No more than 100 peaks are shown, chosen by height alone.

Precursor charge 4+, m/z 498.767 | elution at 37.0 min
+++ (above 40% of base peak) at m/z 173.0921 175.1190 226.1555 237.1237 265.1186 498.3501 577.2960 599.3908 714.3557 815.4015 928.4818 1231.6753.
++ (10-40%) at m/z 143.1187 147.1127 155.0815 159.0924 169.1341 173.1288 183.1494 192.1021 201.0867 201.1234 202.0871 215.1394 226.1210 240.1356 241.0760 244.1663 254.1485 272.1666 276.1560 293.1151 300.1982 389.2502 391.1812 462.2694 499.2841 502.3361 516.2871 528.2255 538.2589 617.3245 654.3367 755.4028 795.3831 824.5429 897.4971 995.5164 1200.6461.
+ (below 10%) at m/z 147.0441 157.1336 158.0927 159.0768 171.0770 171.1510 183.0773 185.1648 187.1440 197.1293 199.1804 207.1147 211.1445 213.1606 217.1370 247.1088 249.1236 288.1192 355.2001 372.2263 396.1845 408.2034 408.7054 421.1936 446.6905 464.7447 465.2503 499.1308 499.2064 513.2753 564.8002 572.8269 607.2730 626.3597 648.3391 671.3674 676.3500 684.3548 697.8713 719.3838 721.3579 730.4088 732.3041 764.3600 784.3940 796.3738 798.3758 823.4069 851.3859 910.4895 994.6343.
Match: YTCHVQHEGLPKPLTLR (0.99)
Mods: none
Chemical formula: C89H142N26O24S
Calculated monoisotopic mass: 1991.0411 Da
Explained intensity: 25%
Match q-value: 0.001
Precursor neutral mass: 1991.039 Da
Fragment ions: 158.0927 [y1-NH3]; 175.1190 [y1]; 237.1237 [a2]; 247.1088 [b2-H2O]; 265.1186 [b2]; 300.1982 [y5++]; 372.2263 [y3-NH3]; 389.2502 [y3]; 502.3361 [y4]; 528.2255 [b9++]; 599.3908 [y5]; 732.3041 [b6]; 824.5429 [y7]; 994.6343 [y9]

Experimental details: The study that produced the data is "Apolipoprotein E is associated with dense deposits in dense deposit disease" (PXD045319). The sample was taken from Homo sapiens. Conditions of this sample: material: laser-microdissected glomeruli (FFPE kidney biopsy); clinical group: dense deposit disease. Protease for the digest: trypsin.